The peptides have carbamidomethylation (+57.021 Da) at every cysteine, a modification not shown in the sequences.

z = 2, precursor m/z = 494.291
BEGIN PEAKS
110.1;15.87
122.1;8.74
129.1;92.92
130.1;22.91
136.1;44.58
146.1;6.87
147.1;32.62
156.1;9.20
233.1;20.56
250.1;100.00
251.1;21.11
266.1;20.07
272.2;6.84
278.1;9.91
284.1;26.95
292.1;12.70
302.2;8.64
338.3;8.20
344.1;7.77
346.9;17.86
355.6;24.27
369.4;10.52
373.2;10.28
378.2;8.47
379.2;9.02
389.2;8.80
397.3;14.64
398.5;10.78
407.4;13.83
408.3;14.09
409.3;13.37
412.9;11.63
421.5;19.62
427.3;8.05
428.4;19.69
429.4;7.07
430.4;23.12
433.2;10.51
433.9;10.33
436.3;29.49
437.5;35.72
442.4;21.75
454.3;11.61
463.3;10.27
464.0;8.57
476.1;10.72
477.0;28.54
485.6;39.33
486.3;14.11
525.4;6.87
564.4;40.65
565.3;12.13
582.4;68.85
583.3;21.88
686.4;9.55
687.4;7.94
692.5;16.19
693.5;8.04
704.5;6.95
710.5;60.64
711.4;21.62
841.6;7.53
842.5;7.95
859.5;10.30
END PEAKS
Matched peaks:
147.1  y1
284.1  y2
397.3  y3
525.4  y4
582.4  y5
710.5  y6
437.5  y7++
278.1  b2
463.3  b4
704.5  b6
841.6  b7
129.1  y1-H2O
266.1  y2-H2O
379.2  y3-H2O
389.2  b3-NH3
686.4  b6-H2O
250.1  a2
378.2  a3
485.6  precursor-H2O++
110.1  imm H
136.1  imm Y
583.3  y5 13C
711.4  y6 13C
Likeliest peptide: NYKGKLHK
Confidence: 99%
PTMs: none
Formula: C45H74N14O11
Share of listed intensity explained: 53%
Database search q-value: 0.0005
Precursor neutral mass: 986.567 Da

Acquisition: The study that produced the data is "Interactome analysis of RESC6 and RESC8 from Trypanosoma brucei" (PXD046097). The specimen is from Trypanosoma brucei. Conditions of this sample: strain: procyclic form 29-13; material: mitochondrial extract; extract: streptavidin pulldown of biotinylated proteins; genotype: RESC6-TurboID, RESC14 RNAi. Protein digestion was performed with trypsin. MS instrument: Orbitrap Fusion Lumos | fragmentation: HCD. MS2 resolution: low (0.5 m/z tolerance).